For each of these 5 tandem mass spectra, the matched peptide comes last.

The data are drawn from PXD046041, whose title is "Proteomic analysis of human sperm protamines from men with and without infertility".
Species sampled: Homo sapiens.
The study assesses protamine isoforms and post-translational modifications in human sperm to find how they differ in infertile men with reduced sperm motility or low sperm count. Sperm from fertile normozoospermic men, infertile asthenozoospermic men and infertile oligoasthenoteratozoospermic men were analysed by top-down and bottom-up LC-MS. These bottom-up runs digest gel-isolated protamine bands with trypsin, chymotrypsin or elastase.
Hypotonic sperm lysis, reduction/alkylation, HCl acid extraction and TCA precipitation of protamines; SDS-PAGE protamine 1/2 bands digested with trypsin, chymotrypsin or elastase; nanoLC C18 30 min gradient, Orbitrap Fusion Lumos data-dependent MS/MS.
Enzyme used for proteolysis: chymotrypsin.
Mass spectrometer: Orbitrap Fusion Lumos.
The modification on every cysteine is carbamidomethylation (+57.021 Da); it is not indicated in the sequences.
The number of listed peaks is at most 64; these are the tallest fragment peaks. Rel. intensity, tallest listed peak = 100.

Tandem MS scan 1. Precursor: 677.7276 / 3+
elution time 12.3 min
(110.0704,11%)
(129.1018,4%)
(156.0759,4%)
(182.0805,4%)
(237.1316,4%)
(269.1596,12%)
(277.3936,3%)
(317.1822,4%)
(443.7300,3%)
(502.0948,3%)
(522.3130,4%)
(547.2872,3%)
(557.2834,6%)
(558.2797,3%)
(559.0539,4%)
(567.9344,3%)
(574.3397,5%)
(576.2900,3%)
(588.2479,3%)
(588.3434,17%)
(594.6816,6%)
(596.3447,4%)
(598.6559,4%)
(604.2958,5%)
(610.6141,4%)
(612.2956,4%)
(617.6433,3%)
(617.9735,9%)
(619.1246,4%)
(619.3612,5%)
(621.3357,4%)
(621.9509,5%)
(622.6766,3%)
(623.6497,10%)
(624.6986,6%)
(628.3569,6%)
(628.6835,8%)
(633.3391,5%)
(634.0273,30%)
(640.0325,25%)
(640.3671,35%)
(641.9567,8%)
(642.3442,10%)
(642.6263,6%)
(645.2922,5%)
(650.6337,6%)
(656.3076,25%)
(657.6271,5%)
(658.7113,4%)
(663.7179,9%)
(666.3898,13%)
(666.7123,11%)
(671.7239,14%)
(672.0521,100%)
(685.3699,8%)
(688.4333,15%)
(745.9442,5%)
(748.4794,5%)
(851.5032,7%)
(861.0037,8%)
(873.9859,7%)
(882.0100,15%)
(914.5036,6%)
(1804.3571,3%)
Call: AGNAARDNKKTRIIPRHL (prob. 90%)
Calculated mass: 2030.1610 Da
Fragment annotation: {"precursor-NH3³⁺": 672.0521, "b7": 656.3076, "y11²⁺": 688.4333, "b16²⁺": 882.0100, "precursor-H2O³⁺": 671.7239, "y2": 269.1596, "imm(H)": 110.0704, "b12²⁺": 642.3442, "y6": 748.4794, "y12²⁺": 745.9442, "b12-H2O²⁺": 633.3391, "y4": 522.3130}

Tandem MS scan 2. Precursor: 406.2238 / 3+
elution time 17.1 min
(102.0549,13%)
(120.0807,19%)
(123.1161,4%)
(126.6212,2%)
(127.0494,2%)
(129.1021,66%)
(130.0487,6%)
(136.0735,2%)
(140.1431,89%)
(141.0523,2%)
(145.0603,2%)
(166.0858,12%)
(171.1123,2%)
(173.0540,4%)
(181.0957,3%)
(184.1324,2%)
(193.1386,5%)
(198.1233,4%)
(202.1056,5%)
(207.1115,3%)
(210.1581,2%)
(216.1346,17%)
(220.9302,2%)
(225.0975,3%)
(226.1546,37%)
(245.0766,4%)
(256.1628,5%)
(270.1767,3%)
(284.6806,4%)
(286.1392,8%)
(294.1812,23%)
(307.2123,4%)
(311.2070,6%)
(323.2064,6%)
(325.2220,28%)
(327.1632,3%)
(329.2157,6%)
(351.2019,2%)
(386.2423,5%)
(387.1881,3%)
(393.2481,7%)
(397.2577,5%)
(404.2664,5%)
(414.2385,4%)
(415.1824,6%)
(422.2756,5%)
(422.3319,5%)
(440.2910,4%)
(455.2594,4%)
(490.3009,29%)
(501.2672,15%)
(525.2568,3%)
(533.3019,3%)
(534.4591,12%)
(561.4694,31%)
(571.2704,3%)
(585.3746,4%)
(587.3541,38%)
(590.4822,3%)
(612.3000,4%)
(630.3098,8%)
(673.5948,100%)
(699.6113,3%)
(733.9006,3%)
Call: SKIGDEPPKVF (prob. 99%)
Calculated mass: 1215.6499 Da; Species: Homo sapiens
Fragment annotation: {"y5": 587.3541, "y4": 490.3009, "int(PKV)": 325.2220, "y5²⁺": 294.1812, "imm(F)": 120.0807, "b2": 216.1346, "b5": 501.2672, "imm(E)": 102.0549, "y1": 166.0858, "int(IGD)": 286.1392, "b6": 630.3098, "y3": 393.2481, "int(PPK)": 323.2064, "b3-H2O": 311.2070, "b3": 329.2157, "int(IGDE)": 415.1824, "b4": 386.2423, "int(PPKV)": 422.2756, "b2-H2O": 198.1233, "b6-H2O": 612.3000}

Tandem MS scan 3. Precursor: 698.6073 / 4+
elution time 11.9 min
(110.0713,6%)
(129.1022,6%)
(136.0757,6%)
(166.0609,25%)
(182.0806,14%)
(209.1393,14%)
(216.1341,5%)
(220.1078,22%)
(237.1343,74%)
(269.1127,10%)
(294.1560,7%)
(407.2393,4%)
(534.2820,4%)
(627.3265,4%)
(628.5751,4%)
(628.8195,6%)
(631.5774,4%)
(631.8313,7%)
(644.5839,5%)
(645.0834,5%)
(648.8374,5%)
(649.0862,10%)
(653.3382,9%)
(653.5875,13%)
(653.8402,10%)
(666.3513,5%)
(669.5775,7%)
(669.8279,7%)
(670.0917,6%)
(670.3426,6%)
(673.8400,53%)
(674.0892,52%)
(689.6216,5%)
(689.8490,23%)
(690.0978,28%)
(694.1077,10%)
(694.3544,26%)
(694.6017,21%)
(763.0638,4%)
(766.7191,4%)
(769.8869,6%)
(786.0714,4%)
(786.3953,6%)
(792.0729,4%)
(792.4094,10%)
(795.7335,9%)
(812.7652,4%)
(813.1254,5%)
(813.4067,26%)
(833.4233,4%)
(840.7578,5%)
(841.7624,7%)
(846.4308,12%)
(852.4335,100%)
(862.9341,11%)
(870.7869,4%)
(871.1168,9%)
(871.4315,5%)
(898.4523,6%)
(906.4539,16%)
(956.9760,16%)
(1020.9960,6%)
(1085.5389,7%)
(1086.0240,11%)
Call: VHGLSKEQTSVSGAQKGRKQGGSQSSY (prob. 99%)
Calculated mass: 2790.4009 Da; Species: Homo sapiens
Fragment annotation: {"y25³⁺": 852.4335, "b2": 237.1343, "y26⁴⁺": 673.8400, "y26⁴⁺+i": 674.0892, "precursor-NH3⁴⁺": 694.3544, "y16²⁺": 813.4067, "precursor-NH3⁴⁺+i": 694.6017, "y19²⁺": 956.9760, "y18²⁺": 906.4539, "y1": 182.0806, "a2": 209.1393, "y17²⁺": 862.9341, "y2": 269.1127, "precursor-H2O⁴⁺": 694.1077, "y23³⁺": 795.7335, "b26³⁺+i": 871.1168, "b25³⁺": 841.7624, "y21²⁺": 1085.5389, "b3": 294.1560, "y20²⁺": 1020.9960, "imm(H)": 110.0713, "y15²⁺": 769.8869, "imm(Y)": 136.0757, "int(SK)": 216.1341, "b24³⁺": 812.7652, "b12²⁺": 627.3265, "b26³⁺": 870.7869, "b10²⁺": 534.2820, "b4": 407.2393, "y24³⁺": 833.4233, "y22³⁺": 766.7191}

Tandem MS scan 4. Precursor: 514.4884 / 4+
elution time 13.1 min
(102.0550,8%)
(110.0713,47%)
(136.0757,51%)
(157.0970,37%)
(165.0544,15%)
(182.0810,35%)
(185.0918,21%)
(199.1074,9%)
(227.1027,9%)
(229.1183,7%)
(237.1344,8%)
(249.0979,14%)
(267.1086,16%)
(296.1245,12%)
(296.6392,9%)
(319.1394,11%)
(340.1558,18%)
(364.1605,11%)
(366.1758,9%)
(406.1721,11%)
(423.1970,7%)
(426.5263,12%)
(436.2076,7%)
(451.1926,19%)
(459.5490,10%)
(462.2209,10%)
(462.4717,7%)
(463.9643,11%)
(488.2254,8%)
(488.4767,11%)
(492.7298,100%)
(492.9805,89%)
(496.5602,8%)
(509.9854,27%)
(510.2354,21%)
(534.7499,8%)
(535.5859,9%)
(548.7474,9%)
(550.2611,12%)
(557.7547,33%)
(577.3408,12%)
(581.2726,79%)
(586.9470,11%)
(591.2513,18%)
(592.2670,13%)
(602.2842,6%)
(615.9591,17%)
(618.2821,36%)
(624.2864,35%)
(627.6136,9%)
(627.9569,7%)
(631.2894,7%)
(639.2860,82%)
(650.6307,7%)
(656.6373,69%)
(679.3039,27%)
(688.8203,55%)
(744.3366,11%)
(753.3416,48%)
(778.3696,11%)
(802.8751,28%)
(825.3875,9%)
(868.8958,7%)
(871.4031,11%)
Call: SPEHVEVYERTHGQSHY (prob. 99%)
Calculated mass: 2053.9242 Da; Species: Homo sapiens
Fragment annotation: {"y16⁴⁺": 492.7298, "y16⁴⁺+i": 492.9805, "y10²⁺": 639.2860, "y14³⁺": 581.2726, "y16³⁺": 656.6373, "y11²⁺": 688.8203, "imm(Y)": 136.0757, "y12²⁺": 753.3416, "imm(H)": 110.0713, "a2": 157.0970, "y15³⁺": 624.2864, "y1": 182.0810, "y9²⁺": 557.7547, "y13²⁺": 802.8751, "b6": 679.3039, "precursor-H2O⁴⁺": 509.9854, "b2": 185.0918, "precursor-NH3⁴⁺": 510.2354, "b4": 451.1926, "b6²⁺": 340.1558, "y5": 591.2513, "int(EH)": 267.1086, "int(EH-H2O)": 249.0979, "y10³⁺": 426.5263, "b5": 550.2611, "y2": 319.1394, "int(PEH)": 364.1605, "b7": 778.3696, "y12-H2O²⁺": 744.3366, "y14²⁺": 871.4031, "y3": 406.1721, "b8-H2O²⁺": 462.2209, "y11³⁺": 459.5490, "int(PE)": 227.1027, "y13³⁺": 535.5859, "b14²⁺": 825.3875, "int(PE-CO)": 199.1074, "int(EHV)": 366.1758, "y9-H2O²⁺": 548.7474, "int(HV)": 237.1344, "imm(E)": 102.0550, "y14⁴⁺": 436.2076, "b15²⁺": 868.8958, "a4": 423.1970, "int(VE)": 229.1183}

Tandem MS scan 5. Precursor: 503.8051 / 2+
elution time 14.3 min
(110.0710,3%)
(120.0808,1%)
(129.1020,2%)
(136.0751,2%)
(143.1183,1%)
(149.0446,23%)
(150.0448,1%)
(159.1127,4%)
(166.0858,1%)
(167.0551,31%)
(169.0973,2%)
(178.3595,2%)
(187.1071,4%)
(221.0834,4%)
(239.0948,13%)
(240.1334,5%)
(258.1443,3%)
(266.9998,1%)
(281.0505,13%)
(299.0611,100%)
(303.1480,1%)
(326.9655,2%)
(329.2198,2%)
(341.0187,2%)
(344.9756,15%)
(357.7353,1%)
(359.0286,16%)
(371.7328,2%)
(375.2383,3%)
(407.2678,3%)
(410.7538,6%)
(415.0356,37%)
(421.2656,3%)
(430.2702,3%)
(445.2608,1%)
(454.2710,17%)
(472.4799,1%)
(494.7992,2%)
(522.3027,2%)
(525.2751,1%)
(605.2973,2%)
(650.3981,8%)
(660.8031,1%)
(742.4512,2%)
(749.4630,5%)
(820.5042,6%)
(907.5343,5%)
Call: VSAVKRTVF (prob. 99%)
Calculated mass: 1005.5971 Da; Species: Homo sapiens
Fragment annotation: {"y8²⁺": 454.2710, "y5": 650.3981, "y7²⁺": 410.7538, "y7": 820.5042, "y8": 907.5343, "y6": 749.4630, "b3-H2O": 240.1334, "b2": 187.1071, "a2": 159.1127, "b8²⁺": 421.2656, "b3": 258.1443, "y6²⁺": 375.2383, "b7²⁺": 371.7328, "y4": 522.3027, "precursor-H2O²⁺": 494.7992, "b7": 742.4512, "b2-H2O": 169.0973, "y1": 166.0858, "imm(F)": 120.0808, "y8-H2O²⁺": 445.2608}